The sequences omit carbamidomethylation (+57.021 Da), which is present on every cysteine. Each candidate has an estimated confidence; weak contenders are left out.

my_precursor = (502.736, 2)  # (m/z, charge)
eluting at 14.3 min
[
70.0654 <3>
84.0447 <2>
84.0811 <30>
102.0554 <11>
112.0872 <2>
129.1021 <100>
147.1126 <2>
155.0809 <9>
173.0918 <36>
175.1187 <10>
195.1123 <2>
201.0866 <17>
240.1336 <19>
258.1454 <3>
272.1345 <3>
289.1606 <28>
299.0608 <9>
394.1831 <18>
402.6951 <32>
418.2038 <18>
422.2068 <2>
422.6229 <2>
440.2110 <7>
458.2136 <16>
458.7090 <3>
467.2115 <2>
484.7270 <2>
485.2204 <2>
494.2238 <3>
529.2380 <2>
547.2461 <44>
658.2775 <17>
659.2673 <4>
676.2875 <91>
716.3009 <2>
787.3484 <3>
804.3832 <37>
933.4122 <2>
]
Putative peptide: AEKEEENR - 99%
Modified residues: none
Monoisotopic mass: 1003.4571 Da
Explained intensity: 76%
Bond coverage: 7 of 7
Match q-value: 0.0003
Stretches of unproven order: none
Matched peaks:
mz,ion
175.1187,y1
289.1606,y2
418.2038,y3
547.2461,y4
676.2875,y5
804.3832,y6
402.6951,y6++
467.2115,y7++
201.0866,b2
272.1345,y2-NH3
529.2380,y4-H2O
658.2775,y5-H2O
659.2673,y5-NH3
394.1831,y6-NH3++
458.2136,y7-H2O++
440.2110,b4-H2O
173.0918,a2
494.2238,precursor-NH3++
240.1336,int(EK-H2O)
258.1454,int(EK)
84.0447,E-H2O immonium
84.0811,K-NH3 immonium
102.0554,E immonium
112.0872,R-NH3 immonium

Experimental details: The study covers Macaca mulatta and Rattus norvegicus. The study develops an antibody-free, single-shot LC-MS/MS method to profile phosphorylation across the whole heat-stable tau protein, first in young versus aged rat frontal cortex and then in rhesus macaque prefrontal cortex. Macaques of different ages, young (<18 years) and aged (>18 years), including an aged animal with known low tau phosphorylation, were analysed. Each sample was run as total lysate and after TiO2 phosphopeptide enrichment, using either DTT or TCEP reduction. Sample details: material: dorsolateral prefrontal cortex; time: 19.5 years of age; age group: aged, low tau phosphorylation; extract: heat-stable fraction, total lysate (unenriched). Digestion enzyme: trypsin. MS instrument: Q Exactive.